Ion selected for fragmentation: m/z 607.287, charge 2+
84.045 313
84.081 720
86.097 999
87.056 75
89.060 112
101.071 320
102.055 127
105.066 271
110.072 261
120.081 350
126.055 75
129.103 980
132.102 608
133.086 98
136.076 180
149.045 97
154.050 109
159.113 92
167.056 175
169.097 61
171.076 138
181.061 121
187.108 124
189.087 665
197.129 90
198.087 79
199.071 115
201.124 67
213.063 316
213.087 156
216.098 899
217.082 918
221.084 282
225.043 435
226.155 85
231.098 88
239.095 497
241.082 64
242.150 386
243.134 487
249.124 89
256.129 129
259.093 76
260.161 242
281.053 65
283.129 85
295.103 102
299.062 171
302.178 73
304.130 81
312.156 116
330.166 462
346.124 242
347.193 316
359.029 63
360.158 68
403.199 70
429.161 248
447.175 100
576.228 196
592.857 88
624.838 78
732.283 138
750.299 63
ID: SEETFSSVSQL
Chance of being right: 0.99
Modifications: none
Calculated monoisotopic mass: 1212.5510 Da
Cleavages seen: 6 of 10
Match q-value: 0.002
Protein's organism: Homo sapiens
Residues whose order the peaks leave open: S1-E2, F5-V8
Fragment matches:
84.045 313 immonium E-18
84.081 720 none
86.097 999 immonium L/I
87.056 75 none
89.060 112 none
101.071 320 immonium Q
102.055 127 immonium E
105.066 271 none
110.072 261 none
120.081 350 immonium F
126.055 75 none
129.103 980 none
132.102 608 y(1)
133.086 98 none
136.076 180 none
149.045 97 none
154.050 109 none
159.113 92 none
167.056 175 none
169.097 61 none
171.076 138 none
181.061 121 none
187.108 124 none
189.087 665 a(2)
197.129 90 none
198.087 79 none
199.071 115 b(2)-18
201.124 67 none
213.063 316 none
213.087 156 none
216.098 899 none
217.082 918 b(2)
221.084 282 none
225.043 435 none
226.155 85 none
231.098 88 none
239.095 497 none
241.082 64 none
242.150 386 y(2)-18
243.134 487 y(2)-17
249.124 89 none
256.129 129 none
259.093 76 none
260.161 242 y(2)
281.053 65 none
283.129 85 none
295.103 102 none
299.062 171 none
302.178 73 none
304.130 81 none
312.156 116 none
330.166 462 y(3)-17
346.124 242 b(3)
347.193 316 y(3)
359.029 63 none
360.158 68 none
403.199 70 none
429.161 248 b(4)-18
447.175 100 b(4)
576.228 196 b(5)-18
592.857 88 none
624.838 78 none
732.283 138 none
750.299 63 b(7)-18

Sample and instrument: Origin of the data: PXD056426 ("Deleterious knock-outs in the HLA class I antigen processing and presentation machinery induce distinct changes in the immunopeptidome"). Sampled organism(s): Homo sapiens. Recorded for this sample: strain: HAP1; material: cultured cells; extract: HLA class I immunopeptides (W6/32 immunoprecipitation). No protease digestion was performed before the peptides were measured. Fragment spectra were generated by HCD and measured on Q Exactive HF.